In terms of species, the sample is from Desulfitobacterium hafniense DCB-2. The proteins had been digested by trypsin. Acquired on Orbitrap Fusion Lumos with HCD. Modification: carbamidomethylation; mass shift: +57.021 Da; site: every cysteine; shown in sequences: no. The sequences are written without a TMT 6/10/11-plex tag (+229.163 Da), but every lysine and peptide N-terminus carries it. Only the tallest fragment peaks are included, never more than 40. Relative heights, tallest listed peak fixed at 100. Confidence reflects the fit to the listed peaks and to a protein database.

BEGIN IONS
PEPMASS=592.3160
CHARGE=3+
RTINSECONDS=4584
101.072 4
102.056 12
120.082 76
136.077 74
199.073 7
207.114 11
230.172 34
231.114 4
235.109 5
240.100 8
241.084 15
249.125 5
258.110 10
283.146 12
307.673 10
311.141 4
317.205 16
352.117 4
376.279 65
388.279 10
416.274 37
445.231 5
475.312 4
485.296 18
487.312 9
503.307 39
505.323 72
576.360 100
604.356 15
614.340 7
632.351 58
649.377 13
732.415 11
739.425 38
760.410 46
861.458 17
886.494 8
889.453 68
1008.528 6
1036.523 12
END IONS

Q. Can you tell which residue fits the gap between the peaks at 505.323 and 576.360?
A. The spacing of 71.037 matches alanine (A), whose residue mass is 71.037.

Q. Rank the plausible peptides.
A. SVSEQEFYAEK (0.99)

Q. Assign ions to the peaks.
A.
immonium Q 101.072
immonium E 102.056
immonium F 120.082
immonium Y 136.077
YA-CO internal 207.114
cleaved tag 230.172
YA internal 235.109
EQ-H2O internal 240.100
EQ internal 258.110
FY-CO internal 283.146
FY internal 311.141
b1 317.205
y1 376.279
a2 388.279
b2 416.274
a3 475.312
b3-H2O 485.296
y2-H2O 487.312
b3 503.307
y2 505.323
y3 576.360
a4 604.356
b4-H2O 614.340
b4 632.351
a5 732.415
y4 739.425
b5 760.410
a6 861.458
y5 886.494
b6 889.453
a7 1008.528
b7 1036.523

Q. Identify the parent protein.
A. Uncharacterized protein (Dhaf_0281, B8G0T0), residues 19 to 29.